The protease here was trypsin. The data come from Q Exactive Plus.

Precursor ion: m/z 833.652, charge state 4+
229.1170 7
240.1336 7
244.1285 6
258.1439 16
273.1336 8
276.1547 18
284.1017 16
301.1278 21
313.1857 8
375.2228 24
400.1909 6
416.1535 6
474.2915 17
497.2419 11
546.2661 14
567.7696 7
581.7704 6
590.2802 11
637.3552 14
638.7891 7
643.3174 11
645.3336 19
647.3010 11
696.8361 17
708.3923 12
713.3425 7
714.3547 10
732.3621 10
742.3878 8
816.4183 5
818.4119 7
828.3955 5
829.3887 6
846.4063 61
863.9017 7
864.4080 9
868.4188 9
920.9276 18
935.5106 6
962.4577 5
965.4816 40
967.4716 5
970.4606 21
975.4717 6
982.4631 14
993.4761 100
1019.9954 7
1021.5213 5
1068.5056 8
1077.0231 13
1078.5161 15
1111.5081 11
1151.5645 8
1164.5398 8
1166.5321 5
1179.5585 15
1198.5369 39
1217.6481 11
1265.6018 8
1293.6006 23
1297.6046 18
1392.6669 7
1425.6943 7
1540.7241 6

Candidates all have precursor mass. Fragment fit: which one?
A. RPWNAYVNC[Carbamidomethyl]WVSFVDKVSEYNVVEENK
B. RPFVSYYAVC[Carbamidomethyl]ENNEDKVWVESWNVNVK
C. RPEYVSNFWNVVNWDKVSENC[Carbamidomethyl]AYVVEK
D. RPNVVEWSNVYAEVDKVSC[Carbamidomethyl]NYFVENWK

The answer is C, RPEYVSNFWNVVNWDKVSENC[Carbamidomethyl]AYVVEK. Series b and y, matched ions: 0 for A, 2 for B, 30 for C and 1 for D.

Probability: 99%
Explained peaks: 993.4761 = b8; 846.4063 = b7; 965.4816 = a8; 1198.5369 = y10; 375.2228 = y3; 1293.6006 = b10; 970.4606 = y16++; 301.1278 = internal WN; 645.3336 = b5; 1297.6046 = y11; 920.9276 = y15++; 276.1547 = y2; 696.8361 = b11++; 474.2915 = y4; 258.1439 = y2-H2O; 1179.5585 = b9; 637.3552 = y5; 546.2661 = b4; 982.4631 = y8; 1077.0231 = y18++; 708.3923 = y6; 497.2419 = b8++; 647.3010 = b10++; 1111.5081 = y9; 590.2802 = b9++; 732.3621 = b6; 714.3547 = b6-H2O; 868.4188 = y7; 864.4080 = y14++ M+1; 273.1336 = internal WN-CO; 1068.5056 = y18-NH3++; 313.1857 = internal NVV; 1151.5645 = a9; 1265.6018 = a10; 1019.9954 = y17++; 229.1170 = internal VE; 638.7891 = b10-NH3++; 1425.6943 = y12; 818.4119 = a7; 863.9017 = y14++; 1392.6669 = b11; 1540.7241 = y13; 244.1285 = internal DK; 975.4717 = b8-H2O; 829.3887 = y20+++; 416.1535 = internal NWD; 581.7704 = b9-NH3++; 828.3955 = b7-H2O